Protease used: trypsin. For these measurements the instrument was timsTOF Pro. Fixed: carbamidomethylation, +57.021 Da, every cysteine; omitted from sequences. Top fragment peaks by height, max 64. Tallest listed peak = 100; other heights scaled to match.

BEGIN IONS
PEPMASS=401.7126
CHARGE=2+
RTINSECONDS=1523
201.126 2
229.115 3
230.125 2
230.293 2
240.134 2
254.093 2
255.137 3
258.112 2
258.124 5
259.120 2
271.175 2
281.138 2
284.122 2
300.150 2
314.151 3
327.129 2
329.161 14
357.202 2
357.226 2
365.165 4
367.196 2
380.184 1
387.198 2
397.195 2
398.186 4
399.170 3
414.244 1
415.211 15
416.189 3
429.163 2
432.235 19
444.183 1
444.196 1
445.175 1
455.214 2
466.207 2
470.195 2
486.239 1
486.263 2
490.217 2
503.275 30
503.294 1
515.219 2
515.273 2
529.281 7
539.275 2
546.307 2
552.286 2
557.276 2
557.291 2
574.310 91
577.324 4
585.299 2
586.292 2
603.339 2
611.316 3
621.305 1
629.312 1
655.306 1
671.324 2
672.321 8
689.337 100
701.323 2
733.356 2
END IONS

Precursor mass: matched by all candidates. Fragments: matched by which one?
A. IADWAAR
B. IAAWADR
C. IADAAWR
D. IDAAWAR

Answer: D (IDAAWAR). How many b and y ions does each candidate match? 5 for A, 1 for B, 4 for C and 7 for D.

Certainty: confident
Peaks accounted for:
y6 689.337
y5 574.310
y4 503.275
y3 432.235
y3-NH3 415.211
int(AAW) 329.161
y6-NH3 672.321
a5 529.281
int(AW) 258.124
b2 229.115
y6-H2O 671.324
a2 201.126
b3 300.150
b5 557.276
y4-NH3 486.239